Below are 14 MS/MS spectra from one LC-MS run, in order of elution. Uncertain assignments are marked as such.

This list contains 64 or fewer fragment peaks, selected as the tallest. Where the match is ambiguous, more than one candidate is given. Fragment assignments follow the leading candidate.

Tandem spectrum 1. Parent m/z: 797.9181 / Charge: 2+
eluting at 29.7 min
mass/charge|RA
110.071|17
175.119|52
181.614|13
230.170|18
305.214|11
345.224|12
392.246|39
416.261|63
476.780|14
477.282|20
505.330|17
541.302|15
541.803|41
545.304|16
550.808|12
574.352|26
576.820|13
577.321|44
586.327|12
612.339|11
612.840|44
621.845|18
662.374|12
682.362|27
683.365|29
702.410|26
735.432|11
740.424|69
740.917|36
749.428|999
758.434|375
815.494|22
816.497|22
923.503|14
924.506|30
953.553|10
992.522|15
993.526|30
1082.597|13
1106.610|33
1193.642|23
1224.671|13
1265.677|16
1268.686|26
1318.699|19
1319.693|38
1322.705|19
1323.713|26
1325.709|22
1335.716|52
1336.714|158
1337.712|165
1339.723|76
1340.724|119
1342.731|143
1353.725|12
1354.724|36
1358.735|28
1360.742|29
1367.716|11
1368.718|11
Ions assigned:
416.261 → y4
175.119 → y1
392.246 → b1
682.362 → y6
574.352 → b3-H3PO4
702.410 → b4-H3PO4
816.497 → b5-H3PO4 M+1
815.494 → b5-H3PO4
505.330 → b2
110.071 → imm. H
545.304 → y5
541.302 → b7-H3PO4++
992.522 → y9-H3PO4
476.780 → b6-H3PO4++
923.503 → y8
576.820 → b8-H3PO4++
345.224 → y3
305.214 → tag ion
612.339 → b9-H3PO4++
Likeliest peptide: [+304.2071]-SLS[+79.9663]QIHEAAVR
Conf.: 0.90
Chemical formula: C59[13C]7H113N18[15N]2O23P
Backbone bonds with an ion: 8 of 10
Taxon: Homo sapiens

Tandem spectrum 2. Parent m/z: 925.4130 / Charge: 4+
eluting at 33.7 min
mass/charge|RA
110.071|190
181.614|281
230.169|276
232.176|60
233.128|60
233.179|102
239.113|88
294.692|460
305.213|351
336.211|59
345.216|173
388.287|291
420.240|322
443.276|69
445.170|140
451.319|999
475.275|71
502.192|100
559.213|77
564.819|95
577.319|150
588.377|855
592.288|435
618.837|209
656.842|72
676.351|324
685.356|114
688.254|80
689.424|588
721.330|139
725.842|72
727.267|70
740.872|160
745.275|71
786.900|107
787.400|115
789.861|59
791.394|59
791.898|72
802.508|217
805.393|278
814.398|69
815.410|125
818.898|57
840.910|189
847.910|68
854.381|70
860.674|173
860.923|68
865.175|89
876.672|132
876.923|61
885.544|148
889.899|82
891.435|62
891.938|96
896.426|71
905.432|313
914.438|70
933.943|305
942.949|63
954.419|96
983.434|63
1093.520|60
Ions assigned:
451.319 → y1
588.377 → y2
689.424 → y3
294.692 → y2++
592.288 → b3
305.213 → tag ion
676.351 → b7-H3PO4++
420.240 → b1
905.432 → b11-H3PO4++
933.943 → b12-H3PO4++
805.393 → b9-H3PO4++
802.508 → y4
618.837 → b6-H3PO4++
110.071 → imm. H
840.910 → b10-H3PO4++
345.216 → y3++
740.872 → b8-H3PO4++
577.319 → b5++
885.544 → y5-CH4SO
721.330 → b4
954.419 → b11++
239.113 → TH internal
889.899 → b10++
475.275 → y5++
854.381 → b9++
443.276 → y5-CH4SO++
789.861 → b8++
336.211 → y3-H2O++
818.898 → y11-H3PO4++
Likeliest peptide: [+304.2071]-DGDEK[+304.2071]T[+79.9663]DEEAEGPYS[+79.9663]DNEM[+15.9949]LTHK[+304.2071]
Conf.: 0.85
Also possible: [+304.2071]-DGDEK[+304.2071]T[+79.9663]DEEAEGPY[+79.9663]SDNEM[+15.9949]LTHK[+304.2071] (0.15)
The fragments leave the site open.
Chemical formula: C130[13C]21H237N31[15N]6O63P2S
Backbone bonds with an ion: 13 of 22
Taxon: Homo sapiens

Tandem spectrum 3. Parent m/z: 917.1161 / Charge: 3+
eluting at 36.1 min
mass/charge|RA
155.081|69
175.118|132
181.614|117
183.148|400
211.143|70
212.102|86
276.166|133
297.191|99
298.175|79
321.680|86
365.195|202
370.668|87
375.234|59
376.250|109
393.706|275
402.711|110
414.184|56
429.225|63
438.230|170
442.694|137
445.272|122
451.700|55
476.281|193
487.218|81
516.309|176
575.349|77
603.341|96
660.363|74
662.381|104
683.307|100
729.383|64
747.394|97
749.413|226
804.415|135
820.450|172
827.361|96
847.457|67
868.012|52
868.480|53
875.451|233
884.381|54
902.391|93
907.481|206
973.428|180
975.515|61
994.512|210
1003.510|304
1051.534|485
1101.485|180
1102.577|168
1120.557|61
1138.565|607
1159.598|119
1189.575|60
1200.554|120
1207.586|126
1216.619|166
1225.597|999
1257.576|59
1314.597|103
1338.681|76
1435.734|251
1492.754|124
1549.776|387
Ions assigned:
1225.597 → y13
1138.565 → y12
1051.534 → y11
183.148 → PI-CO internal
1549.776 → y17
1003.510 → b9-H3PO4
1435.734 → y15
875.451 → b8-H3PO4
749.413 → y7
994.512 → y10
907.481 → y9
476.281 → y4
973.428 → b8
1101.485 → b9
516.309 → b3-H3PO4
820.450 → y8
1102.577 → b10-H3PO4
1216.619 → b12-H3PO4
804.415 → b7-H3PO4
276.166 → y2
175.118 → y1
1207.586 → y13-H2O
1492.754 → y16
445.272 → b2-H3PO4
1200.554 → b10
1159.598 → b11-H3PO4
376.250 → b1
662.381 → y6
1314.597 → b12
683.307 → b4-H2O
747.394 → b6-H3PO4
827.361 → b6-H2O
603.341 → b4-H3PO4
902.391 → b7
212.102 → GGP internal
298.175 → PIS internal
575.349 → y5
1338.681 → y14
660.363 → b5-H3PO4
211.143 → PI internal
155.081 → GP internal
1120.557 → y12-H2O
375.234 → y3
1257.576 → b11
884.381 → b7-H2O
Likeliest peptide: [+304.2071]-AS[+79.9663]ASGSGAQVGGPISSGSSASSVTVTR
Conf.: 0.98
Chemical formula: C102[13C]7H187N32[15N]2O46P
Backbone bonds with an ion: 21 of 26
Taxon: Homo sapiens

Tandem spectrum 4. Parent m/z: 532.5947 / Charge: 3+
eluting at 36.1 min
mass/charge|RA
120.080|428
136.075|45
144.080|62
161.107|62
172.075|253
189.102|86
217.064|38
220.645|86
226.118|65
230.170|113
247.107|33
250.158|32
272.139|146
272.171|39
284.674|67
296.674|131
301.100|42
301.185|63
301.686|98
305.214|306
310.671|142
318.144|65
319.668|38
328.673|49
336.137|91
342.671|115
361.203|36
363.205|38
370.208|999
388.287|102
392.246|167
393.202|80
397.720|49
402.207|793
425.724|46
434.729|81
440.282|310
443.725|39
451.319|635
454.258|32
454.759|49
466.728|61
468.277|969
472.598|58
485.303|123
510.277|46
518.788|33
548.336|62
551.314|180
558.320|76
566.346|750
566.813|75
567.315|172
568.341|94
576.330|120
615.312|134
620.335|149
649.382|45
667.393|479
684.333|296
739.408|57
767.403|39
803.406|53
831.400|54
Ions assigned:
468.277 → b1
566.346 → y2
451.319 → y1
667.393 → y3
120.080 → imm. F
440.282 → a1
305.214 → tag ion
684.333 → b3-H3PO4
551.314 → b2-CH4SO
615.312 → b2
548.336 → y2-H2O
831.400 → b4-H3PO4
649.382 → y3-H2O
136.075 → imm. Y
Likeliest peptide: [+304.2071]-YM[+15.9949]S[+79.9663]FTDK[+304.2071]
Conf.: 0.99
Chemical formula: C56[13C]14H109N10[15N]4O23PS
Backbone bonds with an ion: 5 of 6
Taxon: Homo sapiens

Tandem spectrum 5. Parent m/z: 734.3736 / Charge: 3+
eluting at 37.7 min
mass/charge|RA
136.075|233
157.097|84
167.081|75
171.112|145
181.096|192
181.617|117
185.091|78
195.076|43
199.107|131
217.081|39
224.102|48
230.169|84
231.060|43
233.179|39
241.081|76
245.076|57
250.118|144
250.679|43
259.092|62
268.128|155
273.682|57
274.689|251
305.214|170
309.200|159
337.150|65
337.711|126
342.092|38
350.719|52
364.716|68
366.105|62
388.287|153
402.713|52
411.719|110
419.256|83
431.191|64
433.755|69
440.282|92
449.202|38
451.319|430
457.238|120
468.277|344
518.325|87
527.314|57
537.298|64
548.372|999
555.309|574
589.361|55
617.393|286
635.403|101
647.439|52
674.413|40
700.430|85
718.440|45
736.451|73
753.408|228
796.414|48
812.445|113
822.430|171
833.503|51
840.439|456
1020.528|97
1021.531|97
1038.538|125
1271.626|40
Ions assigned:
548.372 → y2
555.309 → b2
840.439 → b5
451.319 → y1
468.277 → b1
617.393 → y3-H2O
274.689 → y2++
136.075 → imm. Y
753.408 → b4
181.096 → PT-H2O internal
822.430 → b5-H2O
305.214 → tag ion
309.200 → y3-H2O++
171.112 → PT-CO internal
199.107 → PT internal
1038.538 → b7
812.445 → a5
635.403 → y3
1021.531 → b7-H2O M+1
1020.528 → b7-H2O
440.282 → a1
157.097 → SP-CO internal
185.091 → SP internal
167.081 → SP-H2O internal
736.451 → y4
537.298 → b2-H2O
366.105 → S[+79.9663]PT internal
527.314 → a2
833.503 → y5
718.440 → y4-H2O
449.202 → SPTY internal
Likeliest peptide: [+304.2071]-YSPTSPTYS[+79.9663]PTSPK[+304.2071]
Conf.: 0.95
Chemical formula: C84[13C]14H152N17[15N]4O33P
Backbone bonds with an ion: 10 of 13
Taxon: Homo sapiens

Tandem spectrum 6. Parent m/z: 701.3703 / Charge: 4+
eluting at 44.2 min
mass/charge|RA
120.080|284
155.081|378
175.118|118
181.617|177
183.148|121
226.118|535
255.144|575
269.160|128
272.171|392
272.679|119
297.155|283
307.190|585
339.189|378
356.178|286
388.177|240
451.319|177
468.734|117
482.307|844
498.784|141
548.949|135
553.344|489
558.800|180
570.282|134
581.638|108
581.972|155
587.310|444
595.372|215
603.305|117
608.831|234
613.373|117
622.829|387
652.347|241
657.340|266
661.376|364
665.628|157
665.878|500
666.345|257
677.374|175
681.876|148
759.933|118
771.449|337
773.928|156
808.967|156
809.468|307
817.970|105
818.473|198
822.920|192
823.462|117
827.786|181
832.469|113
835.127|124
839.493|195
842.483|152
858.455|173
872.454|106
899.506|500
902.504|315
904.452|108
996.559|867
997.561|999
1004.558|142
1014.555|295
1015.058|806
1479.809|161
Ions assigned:
997.561 → y10 M+1
996.559 → y10
482.307 → y4
255.144 → y2-NH3
226.118 → PGA internal
899.506 → y9
553.344 → y5
272.171 → y2
339.189 → b3-H3PO4++
771.449 → y7
1014.555 → y21++
120.080 → imm. F
297.155 → QPA internal
388.177 → b3++
677.374 → b3-H3PO4
842.483 → y8
498.784 → y10++
175.118 → y1
Likeliest peptide: [+304.2071]-M[+15.9949]RS[+79.9663]PQPARPGSAAVPGAAFAPIPR
Conf.: 0.90
Chemical formula: C114[13C]7H198N35[15N]2O35PS
Backbone bonds with an ion: 9 of 23
Taxon: Homo sapiens

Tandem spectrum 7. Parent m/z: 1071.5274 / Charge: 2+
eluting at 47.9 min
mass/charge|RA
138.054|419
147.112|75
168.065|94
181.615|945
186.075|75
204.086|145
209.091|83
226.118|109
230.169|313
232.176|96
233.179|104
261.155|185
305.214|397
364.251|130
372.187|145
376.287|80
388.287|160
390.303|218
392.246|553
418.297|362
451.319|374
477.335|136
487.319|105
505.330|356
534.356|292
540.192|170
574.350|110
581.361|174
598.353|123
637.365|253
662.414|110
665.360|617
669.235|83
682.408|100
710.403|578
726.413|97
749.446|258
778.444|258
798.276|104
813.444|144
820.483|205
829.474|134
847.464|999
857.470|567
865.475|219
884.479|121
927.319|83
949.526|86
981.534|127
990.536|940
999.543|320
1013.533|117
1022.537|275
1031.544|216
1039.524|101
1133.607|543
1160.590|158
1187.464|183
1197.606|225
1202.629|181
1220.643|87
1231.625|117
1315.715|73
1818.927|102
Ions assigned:
847.464 → b5-H3PO4
665.360 → b3
392.246 → b1
1133.607 → y8-CH4SO
305.214 → tag ion
451.319 → y1
505.330 → b2
534.356 → y2-CH4SO
1022.537 → prec-H3PO4++
749.446 → y4-CH4SO
778.444 → b4
637.365 → a3
1197.606 → y8
1031.544 → b7-H3PO4
820.483 → y5-CH4SO
1160.590 → b8-H3PO4
813.444 → y4
477.335 → a2
364.251 → a1
598.353 → y2
884.479 → y5
1013.533 → y6
1231.625 → b9-H3PO4
662.414 → y3-CH4SO
487.319 → b2-H2O
1039.524 → prec-CH4SO++
726.413 → y3
949.526 → y6-CH4SO
Likeliest peptide: [+304.2071]-SLC[+57.0215]LS[+79.9663]PSEASQM[+15.9949]K[+304.2071]
Conf.: 0.85
Also possible: [+304.2071]-SLC[+57.0215]LSPS[+79.9663]EASQM[+15.9949]K[+304.2071] (0.15)
The fragments leave the site open.
Chemical formula: C74[13C]14H151N18[15N]4O32PS2
Backbone bonds with an ion: 11 of 12
Taxon: Homo sapiens

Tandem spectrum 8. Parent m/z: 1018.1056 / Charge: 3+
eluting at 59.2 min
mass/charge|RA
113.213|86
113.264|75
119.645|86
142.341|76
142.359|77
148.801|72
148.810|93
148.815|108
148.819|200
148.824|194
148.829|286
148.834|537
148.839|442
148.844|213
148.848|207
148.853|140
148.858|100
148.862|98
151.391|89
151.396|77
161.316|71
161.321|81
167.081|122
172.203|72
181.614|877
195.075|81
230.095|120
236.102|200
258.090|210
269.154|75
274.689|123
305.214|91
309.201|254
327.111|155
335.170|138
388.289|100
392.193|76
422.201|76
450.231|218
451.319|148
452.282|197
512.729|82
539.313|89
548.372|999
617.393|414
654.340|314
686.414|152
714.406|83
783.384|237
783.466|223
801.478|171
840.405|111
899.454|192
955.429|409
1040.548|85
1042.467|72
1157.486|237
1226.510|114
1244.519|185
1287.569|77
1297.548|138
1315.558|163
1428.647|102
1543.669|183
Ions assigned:
548.372 → y2
617.393 → y3-H3PO4
955.429 → b6
654.340 → b3
309.201 → y3-H3PO4++
783.384 → b4
1157.486 → b8
450.231 → y5++
258.090 → PC[+57.0215] internal
452.282 → b1
899.454 → y5
1244.519 → b9
1543.669 → b12
801.478 → y5-H3PO4
1315.558 → b10
451.319 → y1
1297.548 → b10-H2O
274.689 → y2++
230.095 → PC[+57.0215]-CO internal
1226.510 → b9-H2O
840.405 → b5
1428.647 → b11
305.214 → tag ion
539.313 → b2
1287.569 → a10
1042.467 → b7
Likeliest peptide: [+304.2071]-FSDEGDSDSALDSVS[+79.9663]PC[+57.0215]PSS[+79.9663]PK[+304.2071]
Conf.: 0.90
Also possible: [+304.2071]-FSDEGDSDSALDS[+79.9663]VSPC[+57.0215]PSS[+79.9663]PK[+304.2071] (0.10)
The fragments leave the site open.
Chemical formula: C109[13C]14H194N26[15N]4O53P2S
Backbone bonds with an ion: 15 of 21
Taxon: Homo sapiens

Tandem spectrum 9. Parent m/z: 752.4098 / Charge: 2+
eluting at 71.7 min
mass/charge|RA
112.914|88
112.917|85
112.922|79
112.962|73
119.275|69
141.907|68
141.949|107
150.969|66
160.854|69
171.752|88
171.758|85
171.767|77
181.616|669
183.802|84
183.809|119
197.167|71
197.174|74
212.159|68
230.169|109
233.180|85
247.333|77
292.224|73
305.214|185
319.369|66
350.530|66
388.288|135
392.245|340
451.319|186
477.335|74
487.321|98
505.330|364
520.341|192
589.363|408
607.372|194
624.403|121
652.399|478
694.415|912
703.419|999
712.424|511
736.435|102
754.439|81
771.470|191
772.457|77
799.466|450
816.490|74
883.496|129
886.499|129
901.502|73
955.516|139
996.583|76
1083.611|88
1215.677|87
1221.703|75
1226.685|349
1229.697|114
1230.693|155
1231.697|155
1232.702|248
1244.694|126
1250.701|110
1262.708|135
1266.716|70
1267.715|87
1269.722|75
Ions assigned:
703.419 → prec-H3PO4++
652.399 → b3
799.466 → b4
505.330 → b2
392.245 → b1
607.372 → y3-H3PO4
520.341 → y2-H3PO4
771.470 → a4
451.319 → y1
305.214 → tag ion
955.516 → b6-H3PO4
886.499 → b5
624.403 → a3
487.321 → b2-H2O
754.439 → y4-H3PO4
477.335 → a2
901.502 → y5-H3PO4
Likeliest peptide: [+304.2071]-SLFFSS[+79.9663]K[+304.2071]
Conf.: 0.99
Chemical formula: C55[13C]14H109N10[15N]4O20P
Backbone bonds with an ion: 6 of 6
Taxon: Homo sapiens

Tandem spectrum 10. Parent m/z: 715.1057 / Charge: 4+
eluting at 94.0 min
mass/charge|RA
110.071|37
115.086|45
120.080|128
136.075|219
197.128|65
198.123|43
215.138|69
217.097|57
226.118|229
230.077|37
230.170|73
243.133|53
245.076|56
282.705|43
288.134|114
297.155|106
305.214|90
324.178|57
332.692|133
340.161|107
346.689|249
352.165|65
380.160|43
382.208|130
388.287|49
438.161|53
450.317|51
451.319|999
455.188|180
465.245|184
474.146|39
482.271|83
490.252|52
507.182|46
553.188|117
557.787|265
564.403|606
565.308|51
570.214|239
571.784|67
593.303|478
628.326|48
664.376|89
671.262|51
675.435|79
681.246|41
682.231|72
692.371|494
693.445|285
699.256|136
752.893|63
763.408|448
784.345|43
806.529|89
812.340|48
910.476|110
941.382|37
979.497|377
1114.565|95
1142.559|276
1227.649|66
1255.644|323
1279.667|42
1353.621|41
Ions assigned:
451.319 → y1
564.403 → y2
692.371 → b3
593.303 → b2
763.408 → b4
979.497 → b6-H3PO4
1255.644 → b8-H3PO4
693.445 → y3
1142.559 → b7-H3PO4
570.214 → PQNDD internal
226.118 → PQ internal
136.075 → imm. Y
465.245 → b1
455.188 → PQND internal
699.256 → PQNDDE internal
120.080 → imm. F
910.476 → b5
340.161 → PQN internal
305.214 → tag ion
806.529 → y4
664.376 → a3
675.435 → y3-H2O
215.138 → EL-CO internal
752.893 → y10++
245.076 → DE internal
243.133 → EL internal
565.308 → a2
282.705 → y2++
198.123 → PQ-CO internal
1279.667 → y8
1353.621 → b8
474.146 → NDDE internal
230.077 → ND internal
Likeliest peptide: [+304.2071]-C[+57.0215]QVAFS[+79.9663]YLPQNDDELELK[+304.2071]
Conf.: 0.99
Chemical formula: C111[13C]14H196N25[15N]4O42PS
Backbone bonds with an ion: 11 of 17
Taxon: Homo sapiens

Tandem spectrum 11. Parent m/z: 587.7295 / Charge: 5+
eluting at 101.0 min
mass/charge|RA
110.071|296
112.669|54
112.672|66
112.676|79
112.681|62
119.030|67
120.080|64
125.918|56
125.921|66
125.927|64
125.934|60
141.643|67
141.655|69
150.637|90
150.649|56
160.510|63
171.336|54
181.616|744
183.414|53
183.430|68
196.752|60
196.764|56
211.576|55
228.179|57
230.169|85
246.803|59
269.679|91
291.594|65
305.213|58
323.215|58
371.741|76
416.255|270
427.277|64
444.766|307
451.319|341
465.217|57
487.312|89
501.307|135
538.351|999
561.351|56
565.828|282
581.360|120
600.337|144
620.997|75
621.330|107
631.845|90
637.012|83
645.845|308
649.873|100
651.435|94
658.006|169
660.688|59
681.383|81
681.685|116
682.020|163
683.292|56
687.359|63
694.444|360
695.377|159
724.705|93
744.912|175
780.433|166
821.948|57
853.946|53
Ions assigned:
538.351 → y2
694.444 → b3
451.319 → y1
645.845 → b8++
444.766 → b5++
110.071 → imm. H
565.828 → b7++
416.255 → b4++
744.912 → b10++
658.006 → b14+++
780.433 → b11++
682.020 → b15+++ M+1
695.377 → b9++
501.307 → b6++
581.360 → b2
681.685 → b15+++
651.435 → y3
269.679 → y2++
305.213 → tag ion
465.217 → HQAQ internal
853.946 → b12++
Likeliest peptide: [+304.2071]-YLLHGLEC[+57.0215]VVAM[+15.9949]HQAQLISK[+304.2071]
Conf.: 0.99
Chemical formula: C119[13C]14H218N30[15N]4O35S2
Backbone bonds with an ion: 16 of 19
Taxon: Homo sapiens

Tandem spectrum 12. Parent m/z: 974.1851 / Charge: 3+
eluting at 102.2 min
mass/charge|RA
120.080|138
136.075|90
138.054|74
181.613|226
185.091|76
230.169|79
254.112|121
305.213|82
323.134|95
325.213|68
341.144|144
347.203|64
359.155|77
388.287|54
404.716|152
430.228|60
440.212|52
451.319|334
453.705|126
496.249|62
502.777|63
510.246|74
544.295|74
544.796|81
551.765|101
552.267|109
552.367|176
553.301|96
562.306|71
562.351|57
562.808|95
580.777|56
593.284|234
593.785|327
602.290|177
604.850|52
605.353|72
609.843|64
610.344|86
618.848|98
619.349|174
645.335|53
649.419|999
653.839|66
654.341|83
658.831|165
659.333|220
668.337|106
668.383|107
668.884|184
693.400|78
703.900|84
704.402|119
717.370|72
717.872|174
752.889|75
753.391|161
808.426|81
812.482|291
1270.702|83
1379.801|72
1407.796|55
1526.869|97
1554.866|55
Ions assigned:
649.419 → y3
451.319 → y1
812.482 → y4
659.333 → b8-H2O++ M+1
602.290 → b7-H2O++
552.367 → y2
658.831 → b8-H2O++
404.716 → b4-H3PO4++
120.080 → imm. F
453.705 → b4++
704.402 → b10-H3PO4++ M+1
552.267 → b6-H2O++ M+1
668.383 → b9-H3PO4++
551.765 → b6-H2O++
618.848 → b8-H3PO4++
562.808 → b7-H3PO4++ M+1
136.075 → imm. Y
703.900 → b10-H3PO4++
305.213 → tag ion
808.426 → b4-H3PO4
693.400 → b3-H3PO4
359.155 → PSSS internal
185.091 → PS internal
752.889 → b10++
510.246 → b5++
717.370 → b9++
562.306 → b7-H3PO4++
325.213 → y3++
347.203 → b3-H3PO4++
Likeliest peptide: [+304.2071]-RYS[+79.9663]DLTTLVAFPSSSVYPTK[+304.2071]
Conf.: 0.99
Chemical formula: C118[13C]14H209N26[15N]4O41P
Backbone bonds with an ion: 8 of 19
Taxon: Homo sapiens

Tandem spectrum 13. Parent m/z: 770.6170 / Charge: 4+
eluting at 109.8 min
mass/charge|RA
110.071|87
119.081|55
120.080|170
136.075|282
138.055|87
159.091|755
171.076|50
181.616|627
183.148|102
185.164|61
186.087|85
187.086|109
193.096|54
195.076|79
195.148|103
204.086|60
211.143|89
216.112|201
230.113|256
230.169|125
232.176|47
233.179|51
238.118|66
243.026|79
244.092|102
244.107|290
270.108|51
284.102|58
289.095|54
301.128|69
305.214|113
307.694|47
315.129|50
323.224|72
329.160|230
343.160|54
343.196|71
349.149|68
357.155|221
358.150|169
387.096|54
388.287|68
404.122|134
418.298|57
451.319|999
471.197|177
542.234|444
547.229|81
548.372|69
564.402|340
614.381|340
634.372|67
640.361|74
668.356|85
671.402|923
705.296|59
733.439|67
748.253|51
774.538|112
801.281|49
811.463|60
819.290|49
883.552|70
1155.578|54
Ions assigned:
451.319 → y1
671.402 → y3
159.091 → imm. W
542.234 → b5
614.381 → y2
244.107 → GW internal
136.075 → imm. Y
329.160 → a3
357.155 → b3
216.112 → GW-CO internal
471.197 → b4
358.150 → GWN internal
404.122 → C[+57.0215]QD internal
305.214 → tag ion
244.092 → QD internal
186.087 → NA internal
883.552 → y5
301.128 → WN internal
349.149 → NAY internal
705.296 → b6
343.160 → IDN internal
289.095 → C[+57.0215]Q internal
315.129 → QDA internal
171.076 → b2
307.694 → y2++
Likeliest peptide: [+42.0106]-AGWNAYIDNLM[+15.9949]ADGTC[+57.0215]QDAAIVGYK[+304.2071]
Conf.: 0.90
Chemical formula: C128[13C]7H204N32[15N]2O44S2
Backbone bonds with an ion: 9 of 24
Taxon: Homo sapiens

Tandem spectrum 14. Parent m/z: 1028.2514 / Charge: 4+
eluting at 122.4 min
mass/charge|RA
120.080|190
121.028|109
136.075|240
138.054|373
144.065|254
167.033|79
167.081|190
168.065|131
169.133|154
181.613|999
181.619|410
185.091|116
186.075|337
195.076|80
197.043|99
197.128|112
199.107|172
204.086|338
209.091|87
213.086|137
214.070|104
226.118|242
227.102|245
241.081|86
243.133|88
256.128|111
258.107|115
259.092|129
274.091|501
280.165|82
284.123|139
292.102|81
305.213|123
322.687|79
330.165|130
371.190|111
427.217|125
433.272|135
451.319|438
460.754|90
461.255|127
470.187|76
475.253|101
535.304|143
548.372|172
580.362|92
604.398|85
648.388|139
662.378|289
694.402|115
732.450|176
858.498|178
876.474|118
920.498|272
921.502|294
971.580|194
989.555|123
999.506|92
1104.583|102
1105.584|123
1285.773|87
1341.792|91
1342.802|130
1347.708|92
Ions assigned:
451.319 → y1
921.502 → y5 M+1
920.498 → y5
120.080 → imm. F
535.304 → b2
648.388 → b3
989.555 → b6
1105.584 → b7 M+1
305.213 → tag ion
876.474 → b5
694.402 → y3
1104.583 → b7
580.362 → y2
460.754 → y5++
Likeliest peptide: [+304.2071]-ETINNLDTS[+79.9663]SSDFTILQEIEEPSLEPENEK[+304.2071]
Conf.: 0.25
Also possible: [+304.2071]-ETINNLDTSS[+79.9663]SDFTILQEIEEPSLEPENEK[+304.2071] (0.15); [+304.2071]-ETINNLDTSSS[+79.9663]DFTILQEIEEPSLEPENEK[+304.2071] (0.15); [+304.2071]-ETINNLDT[+79.9663]SSSDFTILQEIEEPSLEPENEK[+304.2071] (0.15)
The fragments leave the site open.

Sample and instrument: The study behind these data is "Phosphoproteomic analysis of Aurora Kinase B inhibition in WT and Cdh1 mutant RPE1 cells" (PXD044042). The sample was sourced from Homo sapiens. Sample details: strain: RPE1; material: cells; tmt mix: wild type and Cdh1 mutant, barasertib and untreated. The digestion used trypsin. The instrument was Orbitrap Eclipse, and the fragmentation method was HCD.